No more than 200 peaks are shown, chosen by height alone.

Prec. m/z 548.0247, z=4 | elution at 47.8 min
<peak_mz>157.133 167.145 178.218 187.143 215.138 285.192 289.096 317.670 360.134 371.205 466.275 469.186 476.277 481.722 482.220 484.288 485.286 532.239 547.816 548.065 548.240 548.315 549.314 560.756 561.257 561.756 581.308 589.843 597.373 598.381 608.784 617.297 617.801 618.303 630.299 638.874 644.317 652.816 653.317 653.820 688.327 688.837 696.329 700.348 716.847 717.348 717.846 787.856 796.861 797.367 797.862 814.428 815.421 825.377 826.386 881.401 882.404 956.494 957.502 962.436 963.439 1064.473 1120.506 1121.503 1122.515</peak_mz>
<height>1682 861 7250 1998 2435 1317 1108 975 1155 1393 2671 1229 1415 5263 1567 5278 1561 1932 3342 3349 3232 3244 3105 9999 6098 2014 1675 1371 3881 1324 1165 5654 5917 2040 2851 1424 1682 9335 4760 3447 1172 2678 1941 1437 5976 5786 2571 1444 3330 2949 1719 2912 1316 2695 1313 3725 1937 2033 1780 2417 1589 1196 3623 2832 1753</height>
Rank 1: K[+114.0429]QLLC[+57.0215]GAAIGTHEDDKYR, high
Formula: C92H149N29O31S
Monoisotopic mass: 2188.0695 Da
Error: +0.1 ppm
Share of listed intensity explained: 69%
Bond coverage: 14 of 17
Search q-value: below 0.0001
Source protein: Inosine-5'-monophosphate dehydrogenase 2 (IMPDH2, P12268)
Organism: Homo sapiens
Residues the ladder does not order: K1-Q2, K16-R18
Annotation: y9²⁺ (560.756), y11²⁺ (652.816), y9²⁺ 13C (561.257), y13²⁺ (716.847), y10²⁺ 13C (617.801), y13²⁺ 13C (717.348), y10²⁺ (617.297), b3 (484.288), y7²⁺ (481.722), y11²⁺ 13C (653.317), b4 (597.373), y9 (1120.506), y11²⁺ 13C2 (653.820), y14²⁺ (796.861), y14²⁺ 13C (797.367), b6 (814.428), y9 13C (1121.503), y6 (825.377), y3 (466.275), y13²⁺ 13C2 (717.846), y7 (962.436), y10²⁺ 13C2 (618.303), b8 (956.494), y9²⁺ 13C2 (561.756), y5 (696.329), y8²⁺ (532.239), b8 13C (957.502), y9 13C2 (1122.515), y14²⁺ 13C2 (797.862), y4 (581.308), y7 13C (963.439), y7²⁺ 13C (482.220), y14-H2O²⁺ (787.856), b2 (371.205), b4 13C (598.381), y6 13C (826.386), y12²⁺ (688.327), y10-NH3²⁺ (608.784), C[+57.0215]GAA internal (360.134), C[+57.0215]GA internal (289.096)

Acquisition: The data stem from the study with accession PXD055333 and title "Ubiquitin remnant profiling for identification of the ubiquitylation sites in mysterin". The biological source of the sample is Homo sapiens. Recorded for this sample: strain: HEK293T; material: cells; genotype: mysterin RZ finger mutant (H4509A) overexpression; extract: K-ε-GG ubiquitin remnant peptide enrichment. enzyme=trypsin. Acquired on Orbitrap Fusion Lumos with HCD.